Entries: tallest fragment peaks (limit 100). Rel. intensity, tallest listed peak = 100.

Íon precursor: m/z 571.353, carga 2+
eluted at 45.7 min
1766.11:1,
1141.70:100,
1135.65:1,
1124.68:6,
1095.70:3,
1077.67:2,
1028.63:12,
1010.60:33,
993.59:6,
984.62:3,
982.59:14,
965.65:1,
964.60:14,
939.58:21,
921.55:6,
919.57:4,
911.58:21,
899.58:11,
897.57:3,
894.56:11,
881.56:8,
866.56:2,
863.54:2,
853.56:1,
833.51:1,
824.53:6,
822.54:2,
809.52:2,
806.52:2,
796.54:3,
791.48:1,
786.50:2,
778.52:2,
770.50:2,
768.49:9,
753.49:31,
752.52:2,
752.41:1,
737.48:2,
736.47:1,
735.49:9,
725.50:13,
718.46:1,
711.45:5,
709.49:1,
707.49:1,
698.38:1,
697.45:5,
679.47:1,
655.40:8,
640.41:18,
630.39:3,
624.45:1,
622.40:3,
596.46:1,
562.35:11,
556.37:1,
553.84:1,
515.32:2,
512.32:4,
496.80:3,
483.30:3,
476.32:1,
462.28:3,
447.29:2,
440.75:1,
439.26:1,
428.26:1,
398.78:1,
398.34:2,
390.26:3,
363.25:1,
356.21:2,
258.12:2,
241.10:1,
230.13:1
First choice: ELLRKIWAL
Confidence in the match: high, 99%
Modified residues: none; Chemical formula: C55H92N14O12; Theoretical neutral mass: 1140.7019 Da; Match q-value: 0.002; Taxon: Homo sapiens; Observed mass: 1140.691 Da; Residues the ladder does not order: E1-L2
Peak identities: 356.21 is b3, 428.26 is int. KIW, 496.80 is b8-H2O^2+, 512.32 is b4, 562.35 is prec-H2O^2+, 622.40 is b5-H2O, 630.39 is y5, 640.41 is b5, 725.50 is a6, 735.49 is b6-H2O, 736.47 is b6-NH3, 753.49 is b6, 786.50 is y6, 899.58 is y7, 911.58 is a7, 921.55 is b7-H2O, 939.58 is b7, 993.59 is b8-NH3, 1010.60 is b8, 1141.70 is prec

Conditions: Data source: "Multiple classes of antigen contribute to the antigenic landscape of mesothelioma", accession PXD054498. Sample from Homo sapiens. Conditions of this sample: material: pleural effusion cells; clinical group: epithelioid malignant pleural mesothelioma; extract: HLA class I peptides (W6/32 immunoprecipitation). Which protease was used? None; the peptides were measured undigested. The mass spectrometer was Bruker Daltonics timsTOF series.